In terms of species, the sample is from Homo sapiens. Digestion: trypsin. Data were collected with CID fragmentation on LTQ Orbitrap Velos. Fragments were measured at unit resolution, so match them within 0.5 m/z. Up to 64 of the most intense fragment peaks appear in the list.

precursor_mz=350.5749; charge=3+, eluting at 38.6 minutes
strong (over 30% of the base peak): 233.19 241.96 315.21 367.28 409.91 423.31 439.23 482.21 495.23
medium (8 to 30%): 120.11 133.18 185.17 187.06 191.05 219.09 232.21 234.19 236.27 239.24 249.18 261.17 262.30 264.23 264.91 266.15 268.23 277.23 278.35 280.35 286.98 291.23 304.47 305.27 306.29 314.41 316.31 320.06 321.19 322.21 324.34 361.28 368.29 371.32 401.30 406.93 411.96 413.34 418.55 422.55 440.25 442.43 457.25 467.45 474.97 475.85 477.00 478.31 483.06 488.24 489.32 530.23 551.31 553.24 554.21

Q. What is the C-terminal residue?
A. It is arginine (R).

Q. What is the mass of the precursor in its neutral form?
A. Take the m/z, subtract 1.00728, multiply what remains by 3, and you get 1048.703 Da.

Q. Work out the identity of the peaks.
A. 268.23 [y2 +SR[+6.0201]], 367.28 [y3 +V], 495.23 [y4 +Q], 361.28 [y6++ +LL], 409.91 [y7++ +P], 475.85 [y8++ +K[+4.0251]], 232.21 [b2 +VK[+4.0251]], 442.43 [b4 +PL], 368.29 [y3 iso1]

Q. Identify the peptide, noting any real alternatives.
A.
1. VK[+4.0251]PLLQVSR[+6.0201] (prob. 99%)

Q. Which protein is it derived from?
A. Myosin-9 (MYH9, P35579), residues 834 to 842.

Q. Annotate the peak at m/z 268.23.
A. It is y2 at m/z 268.23: the last 2 residues (SR), charge 1+.

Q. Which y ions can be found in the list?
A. y2, y3, y4, y6, y7 and y8.

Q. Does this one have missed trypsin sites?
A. None.